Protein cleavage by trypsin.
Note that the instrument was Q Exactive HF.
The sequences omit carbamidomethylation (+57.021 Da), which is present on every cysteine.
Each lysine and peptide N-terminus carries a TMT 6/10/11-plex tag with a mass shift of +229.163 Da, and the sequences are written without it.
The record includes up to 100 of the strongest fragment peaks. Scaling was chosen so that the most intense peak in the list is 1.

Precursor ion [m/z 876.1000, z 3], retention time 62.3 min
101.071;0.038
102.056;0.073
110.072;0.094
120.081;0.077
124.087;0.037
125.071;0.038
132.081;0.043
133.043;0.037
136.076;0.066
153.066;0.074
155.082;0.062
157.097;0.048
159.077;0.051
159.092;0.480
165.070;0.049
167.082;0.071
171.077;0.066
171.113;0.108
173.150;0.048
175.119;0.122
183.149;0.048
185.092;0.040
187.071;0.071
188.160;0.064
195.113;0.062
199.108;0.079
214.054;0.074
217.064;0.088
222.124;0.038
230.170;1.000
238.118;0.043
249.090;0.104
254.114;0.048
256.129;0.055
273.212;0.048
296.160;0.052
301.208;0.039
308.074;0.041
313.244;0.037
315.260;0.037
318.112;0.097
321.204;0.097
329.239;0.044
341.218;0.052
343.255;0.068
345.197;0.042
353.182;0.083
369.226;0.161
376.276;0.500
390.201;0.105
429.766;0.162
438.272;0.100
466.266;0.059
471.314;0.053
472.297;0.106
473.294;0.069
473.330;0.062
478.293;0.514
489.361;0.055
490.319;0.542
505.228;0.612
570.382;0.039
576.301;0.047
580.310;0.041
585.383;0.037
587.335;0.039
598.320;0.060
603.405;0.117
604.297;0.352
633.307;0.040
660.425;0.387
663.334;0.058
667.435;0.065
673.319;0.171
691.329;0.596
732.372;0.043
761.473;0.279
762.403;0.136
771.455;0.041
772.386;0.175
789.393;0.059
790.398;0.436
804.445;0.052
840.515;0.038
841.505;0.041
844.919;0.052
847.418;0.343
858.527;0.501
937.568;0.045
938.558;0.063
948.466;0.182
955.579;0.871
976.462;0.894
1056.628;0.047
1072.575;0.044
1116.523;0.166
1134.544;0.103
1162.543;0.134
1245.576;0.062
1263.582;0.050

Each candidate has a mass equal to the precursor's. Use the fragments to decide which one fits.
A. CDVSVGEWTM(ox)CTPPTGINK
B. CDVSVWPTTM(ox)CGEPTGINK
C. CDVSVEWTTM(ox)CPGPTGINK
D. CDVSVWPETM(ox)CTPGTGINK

Pick A, CDVSVGEWTM(ox)CTPPTGINK. Matched fragment ions of the b and y series: 19 for A, 13 for B, 12 for C and 11 for D.

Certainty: 99%
Fragment assignments:
376.276	y1
490.319	y2
603.405	y3
660.425	y4
761.473	y5
858.527	y6
429.766	y6++
955.579	y7
478.293	y7++
1056.628	y8
390.201	b1
505.228	b2
604.297	b3
691.329	b4
790.398	b5
847.418	b6
976.462	b7
1162.543	b8
1263.582	b9
473.294	y2-NH3
840.515	y6-H2O
841.505	y6-NH3
937.568	y7-H2O
938.558	y7-NH3
673.319	b4-H2O
772.386	b5-H2O
1245.576	b9-H2O
576.301	a3
663.334	a4
762.403	a5
948.466	a7
1134.544	a8
157.097	int. VG
159.077	int. TG
171.113	int. GI
187.071	int. GE
195.113	int. PP
199.108	int. TP
238.118	int. PTG-H2O
249.090	int. TM(ox)
256.129	int. PTG
296.160	int. TPP
308.074	int. M(ox)C
353.182	int. PPTG
466.266	int. PPTGI
580.310	int. PPTGIN
102.056	imm(E)
133.043	imm(C(cam))
159.092	imm(W)
230.170	intact tag